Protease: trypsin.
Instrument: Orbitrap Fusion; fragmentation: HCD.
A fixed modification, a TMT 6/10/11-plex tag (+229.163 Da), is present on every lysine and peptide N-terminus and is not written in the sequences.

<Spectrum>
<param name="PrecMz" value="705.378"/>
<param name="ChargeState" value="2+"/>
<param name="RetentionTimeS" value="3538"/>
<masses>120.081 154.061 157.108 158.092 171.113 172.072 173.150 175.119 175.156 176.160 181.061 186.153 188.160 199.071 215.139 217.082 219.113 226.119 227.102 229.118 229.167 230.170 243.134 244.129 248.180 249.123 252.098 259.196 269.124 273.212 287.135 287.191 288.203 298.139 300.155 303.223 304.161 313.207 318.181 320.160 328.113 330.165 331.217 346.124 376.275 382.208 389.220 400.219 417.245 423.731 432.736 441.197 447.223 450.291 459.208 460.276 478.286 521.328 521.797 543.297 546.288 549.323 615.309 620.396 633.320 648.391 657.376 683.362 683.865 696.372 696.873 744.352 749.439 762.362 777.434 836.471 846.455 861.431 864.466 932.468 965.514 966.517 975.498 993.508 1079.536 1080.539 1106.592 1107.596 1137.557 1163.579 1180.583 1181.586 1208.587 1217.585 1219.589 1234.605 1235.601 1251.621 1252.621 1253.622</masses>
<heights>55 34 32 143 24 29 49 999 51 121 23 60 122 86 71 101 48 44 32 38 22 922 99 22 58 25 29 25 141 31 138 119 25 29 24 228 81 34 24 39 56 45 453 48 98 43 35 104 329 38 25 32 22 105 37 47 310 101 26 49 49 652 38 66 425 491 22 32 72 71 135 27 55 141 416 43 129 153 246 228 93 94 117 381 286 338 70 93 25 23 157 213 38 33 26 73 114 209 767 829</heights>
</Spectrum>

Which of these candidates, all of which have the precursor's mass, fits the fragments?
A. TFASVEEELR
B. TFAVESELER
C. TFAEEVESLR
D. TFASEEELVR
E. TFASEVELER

Chosen: B (TFAVESELER). The matched b and y ions number 12 for A, 17 for B, 8 for C, 7 for D and 13 for E.

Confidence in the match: 0.99
Marked peaks: 120.081: Imm-F, 157.108: y1-H2O, 158.092: y1-NH3, 171.113: AV internal, 175.119: y1, 199.071: ES-H2O internal, 215.139: EL-CO internal, 217.082: ES internal, 219.113: FA internal, 229.118: VE internal, 230.170: intact tag, 243.134: EL internal, 287.135: y2-NH3, 300.155: AVE internal, 303.223: a1, 304.161: y2, 318.181: FAV internal, 328.113: ESE-H2O internal, 330.165: SEL internal, 331.217: b1, 346.124: ESE internal, 400.219: y3-NH3, 417.245: y3, 447.223: FAVE internal, 450.291: a2, 459.208: ESEL internal, 460.276: b2-H2O, 478.286: b2, 521.328: a3, 546.288: y4, 549.323: b3, 615.309: y5-H2O, 620.396: a4, 633.320: y5, 648.391: b4, 696.372: prec-H2O 2+, 744.352: y6-H2O, 749.439: a5, 762.362: y6, 777.434: b5, 836.471: a6, 846.455: b6-H2O, 861.431: y7, 864.466: b6, 932.468: y8, 965.514: a7, 966.517: a7 isotope, 975.498: b7-H2O, 993.508: b7, 1079.536: y9, 1080.539: y9 isotope, 1106.592: b8, 1107.596: b8 isotope